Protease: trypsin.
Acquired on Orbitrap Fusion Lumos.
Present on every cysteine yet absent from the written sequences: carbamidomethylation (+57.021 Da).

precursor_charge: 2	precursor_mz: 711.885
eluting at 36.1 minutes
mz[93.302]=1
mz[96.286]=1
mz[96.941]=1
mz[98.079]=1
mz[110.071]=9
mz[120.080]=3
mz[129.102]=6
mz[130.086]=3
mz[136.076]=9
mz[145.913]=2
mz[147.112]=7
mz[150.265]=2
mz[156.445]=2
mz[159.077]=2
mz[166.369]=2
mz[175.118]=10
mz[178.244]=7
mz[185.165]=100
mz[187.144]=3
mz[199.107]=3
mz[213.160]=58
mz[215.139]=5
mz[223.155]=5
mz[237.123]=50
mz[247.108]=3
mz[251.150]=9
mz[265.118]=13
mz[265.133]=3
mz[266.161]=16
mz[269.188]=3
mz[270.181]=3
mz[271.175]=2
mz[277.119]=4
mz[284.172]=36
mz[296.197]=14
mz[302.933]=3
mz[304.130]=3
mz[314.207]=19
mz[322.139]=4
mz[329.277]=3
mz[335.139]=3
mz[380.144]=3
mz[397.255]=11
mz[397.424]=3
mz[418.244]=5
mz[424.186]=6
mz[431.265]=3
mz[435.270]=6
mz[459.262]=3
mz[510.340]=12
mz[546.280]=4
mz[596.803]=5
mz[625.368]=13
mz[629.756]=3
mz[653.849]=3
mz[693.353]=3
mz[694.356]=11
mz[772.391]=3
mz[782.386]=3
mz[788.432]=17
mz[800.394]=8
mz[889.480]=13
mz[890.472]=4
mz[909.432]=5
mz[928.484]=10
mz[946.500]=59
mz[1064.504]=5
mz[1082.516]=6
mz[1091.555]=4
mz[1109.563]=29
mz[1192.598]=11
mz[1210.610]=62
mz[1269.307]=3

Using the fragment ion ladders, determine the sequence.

The precursor appears at m/z 711.885 with charge 2+; its neutral mass is 1421.755 Da.

y series (read from the C-terminus; start 19.018, water plus a proton):
y1 147.112: +128.094 = K
y2 284.172: +137.060 = H
y3 397.255: +113.083 = L/I
y4 510.340: +113.085 = L/I
y5 625.368: +115.028 = D
y6 788.432: +163.064 = Y
y7 889.480: +101.048 = T
y8 946.500: +57.020 = G
y9 1109.563: +163.063 = Y
y10 1210.610: +101.047 = T
Difference between MH+ and the last y ion: 212.15 = perhaps L/I + V (order unknown)

Reading the b ions from the N-terminus, with a proton (1.007) as the start:
b2 213.160: +212.153 = perhaps L/I + V (order unknown)
b3 314.207: +101.047 = T

From these steps alone: {212.153}TYGTYDLLHK. Mass does not tell L from I, so L stands for either.

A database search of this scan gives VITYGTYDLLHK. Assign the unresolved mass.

VI accounts for the 212.153 gap (calc. 212.152).
Calculated mass 1421.755 Da; observed 1421.755 Da.

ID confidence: 99%
Marked peaks: 185.165 = a2, 1210.610 = y10, 946.500 = y8, 213.160 = b2, 237.123 = internal TY-CO, 284.172 = y2, 1109.563 = y9, 314.207 = b3, 788.432 = y6, 266.161 = y2-H2O, 296.197 = b3-H2O, 889.480 = y7, 265.118 = internal TY, 625.368 = y5, 510.340 = y4, 397.255 = y3, 1192.598 = y10-H2O, 928.484 = y8-H2O, 110.071 = H immonium, 136.076 = Y immonium, 251.150 = internal LH, 147.112 = y1, 129.102 = y1-H2O, 596.803 = y10-H2O 2+, 223.155 = internal LH-CO, 215.139 = internal IT, 546.280 = y9-H2O 2+, 1091.555 = y9-H2O, 322.139 = internal TYG, 304.130 = internal TYG-H2O, 130.086 = y1-NH3, 187.144 = internal IT-CO, 380.144 = internal TYD, 247.108 = internal TY-H2O, 459.262 = b4-H2O, 159.077 = internal GT